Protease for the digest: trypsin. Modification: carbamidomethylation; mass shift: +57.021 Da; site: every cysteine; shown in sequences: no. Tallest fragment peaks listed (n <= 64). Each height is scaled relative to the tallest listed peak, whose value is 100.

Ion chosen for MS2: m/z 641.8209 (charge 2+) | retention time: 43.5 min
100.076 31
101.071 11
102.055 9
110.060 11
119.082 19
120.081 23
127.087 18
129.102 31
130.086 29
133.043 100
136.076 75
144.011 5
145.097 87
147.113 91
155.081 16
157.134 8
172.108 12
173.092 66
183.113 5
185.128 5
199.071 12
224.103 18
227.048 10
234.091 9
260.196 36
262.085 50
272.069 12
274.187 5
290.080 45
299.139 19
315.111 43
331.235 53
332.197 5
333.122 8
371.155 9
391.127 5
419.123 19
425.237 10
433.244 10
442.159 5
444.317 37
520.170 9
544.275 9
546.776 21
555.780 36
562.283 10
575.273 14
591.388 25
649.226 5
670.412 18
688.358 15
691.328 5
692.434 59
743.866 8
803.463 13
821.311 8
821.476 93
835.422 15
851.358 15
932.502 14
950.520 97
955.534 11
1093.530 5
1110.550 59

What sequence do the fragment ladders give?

Given a precursor m/z of 641.8209 and a charge of 2+, the neutral mass equals 1281.627 Da.

The y series goes from the C-terminus, and its starting value is water plus a proton (19.018):
y1 147.113: +128.095 = K
y2 260.196: +113.083 = L/I
y3 331.235: +71.039 = A
y4 444.317: +113.082 = L/I
y5 591.388: +147.071 = F
y6 692.434: +101.046 = T
y7 821.476: +129.042 = E
y8 950.520: +129.044 = E
y9 1110.550: +160.030 = C(+57.02)
Gap between the last y ion and the whole peptide (MH+): 172.08 = possibly A + T (order not shown)

b series, read from the N-terminus, starting from a proton (1.007):
b2 173.092: +172.085 = possibly A + T (order not shown)
b3 333.122: +160.030 = C(+57.02)

Sequence with mass gaps: {172.085}CEETFLALK. L is written for L/I.

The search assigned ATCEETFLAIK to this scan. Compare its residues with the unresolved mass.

AT accounts for the 172.085 gap (calc. 172.085).
Whole peptide: calculated 1281.627 Da, measured 1281.627.

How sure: near certain
What each peak is:
  102.055 immonium E
  120.081 immonium F
  129.102 y(1)-H2O
  130.086 y(1)-NH3
  133.043 immonium C(cam)
  145.097 a(2)
  147.113 y(1)
  155.081 b(2)-H2O
  157.134 int(LA-CO)
  173.092 b(2)
  185.128 int(LA)
  234.091 int(TC-CO)
  260.196 y(2)
  262.085 int(TC)
  272.069 int(CE-H2O)
  290.080 int(CE)
  315.111 b(3)-H2O
  331.235 y(3)
  332.197 int(FLA)
  333.122 b(3)
  391.127 int(TCE)
  419.123 int(CEE)
  433.244 int(TFLA)
  444.317 y(4)
  520.170 int(TCEE)
  546.776 y(9)-H2O^2+
  555.780 y(9)^2+
  591.388 y(5)
  692.434 y(6)
  803.463 y(7)-H2O
  821.311 b(7)-H2O
  821.476 y(7)
  932.502 y(8)-H2O
  950.520 y(8)
  1093.530 y(9)-NH3
  1110.550 y(9)